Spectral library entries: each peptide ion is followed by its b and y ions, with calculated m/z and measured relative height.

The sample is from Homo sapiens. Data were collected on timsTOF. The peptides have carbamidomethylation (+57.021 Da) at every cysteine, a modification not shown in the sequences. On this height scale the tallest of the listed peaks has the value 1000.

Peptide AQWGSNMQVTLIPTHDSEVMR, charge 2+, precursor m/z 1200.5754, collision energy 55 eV
306.159 | 449 = y2,
405.228 | 130 = y3,
530.236 | 783 = b5,
644.279 | 536 = b6,
736.329 | 1000 = y6,
775.319 | 275 = b7,
873.388 | 783 = y7,
903.378 | 783 = b8,
1071.489 | 725 = y9,
1103.494 | 725 = b10,
1184.573 | 420 = y10,
1216.578 | 594 = b11,
1329.662 | 696 = b12

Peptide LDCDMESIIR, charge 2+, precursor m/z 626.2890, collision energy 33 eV
389.149 | 513 = b3,
401.287 | 496 = y3,
488.319 | 521 = y4,
617.362 | 672 = y5,
748.402 | 1000 = y6,
863.429 | 445 = y7,
1023.460 | 546 = y8,
1138.487 | 311 = y9

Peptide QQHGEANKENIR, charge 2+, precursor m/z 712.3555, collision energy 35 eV
257.124 | 641 = b2,
288.203 | 259 = y2,
394.183 | 1000 = b3,
773.426 | 528 = y6,
844.464 | 742 = y7,
973.506 | 494 = y8,
1030.528 | 438 = y9,
1167.587 | 112 = y10

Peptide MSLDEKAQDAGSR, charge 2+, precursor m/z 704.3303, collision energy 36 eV
447.191 | 89 = b4,
633.295 | 80 = y6,
704.328 | 481 = b6,
704.332 | 1000 = y7,
1233.542 | 82 = b12

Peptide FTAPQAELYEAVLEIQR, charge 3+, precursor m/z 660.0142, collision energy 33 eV
416.262 | 555 = y3,
545.304 | 963 = y4,
616.309 | 270 = b6,
617.346 | 350 = y10(2+),
658.388 | 1000 = y5,
745.352 | 562 = b7,
757.457 | 547 = y6,
828.494 | 730 = y7,
858.436 | 460 = b8,
957.536 | 387 = y8,
1021.499 | 204 = b9,
1150.542 | 423 = b10

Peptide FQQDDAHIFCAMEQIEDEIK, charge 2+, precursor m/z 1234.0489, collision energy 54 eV
633.309 | 1000 = y5,
842.343 | 125 = b7,
955.427 | 800 = b8,
1003.494 | 587 = y8,
1365.603 | 675 = y11

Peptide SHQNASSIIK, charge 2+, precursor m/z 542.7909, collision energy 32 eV
225.098 | 716 = b2,
260.197 | 1000 = y2,
353.157 | 876 = b3,
618.382 | 642 = y6,
625.269 | 914 = b6,
732.425 | 617 = y7,
825.385 | 593 = b8,
860.484 | 963 = y8,
938.469 | 988 = b9

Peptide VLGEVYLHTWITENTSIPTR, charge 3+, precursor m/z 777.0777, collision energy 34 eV
213.160 | 289 = b2,
373.219 | 654 = y3,
399.224 | 385 = b4,
459.238 | 455 = y8(2+),
486.303 | 635 = y4,
498.292 | 519 = b5,
509.762 | 461 = y9(2+),
573.336 | 1000 = y5,
599.816 | 385 = b10(2+),
674.383 | 385 = y6,
706.882 | 609 = b12(2+),
771.404 | 654 = b13(2+),
774.440 | 628 = b7,
778.397 | 359 = y13(2+),
788.426 | 410 = y7,
828.425 | 500 = b14(2+),
878.949 | 295 = b15(2+),
911.499 | 385 = b8,
916.471 | 551 = y15(2+),
917.469 | 731 = y8,
966.005 | 506 = y16(2+),
1018.516 | 385 = y9,
1030.526 | 417 = y17(2+),
1059.037 | 404 = y18(2+),
1115.579 | 705 = y19(2+),
1131.600 | 372 = y10

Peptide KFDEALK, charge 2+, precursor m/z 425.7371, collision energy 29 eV
260.197 | 844 = y2,
331.234 | 917 = y3,
391.198 | 1000 = b3,
520.240 | 688 = b4,
575.304 | 646 = y5,
591.277 | 615 = b5,
704.361 | 354 = b6,
722.372 | 635 = y6

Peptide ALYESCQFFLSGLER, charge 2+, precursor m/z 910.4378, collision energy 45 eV
304.162 | 473 = y2,
474.267 | 413 = y4,
477.234 | 200 = b4,
561.299 | 460 = y5,
564.266 | 307 = b5,
674.383 | 780 = y6,
724.297 | 293 = b6,
821.452 | 1000 = y7,
852.356 | 433 = b7,
968.520 | 540 = y8,
999.424 | 433 = b8,
1096.579 | 153 = y9,
1256.609 | 420 = y10,
1343.641 | 233 = y11,
1472.684 | 60 = y12,
1635.747 | 60 = y13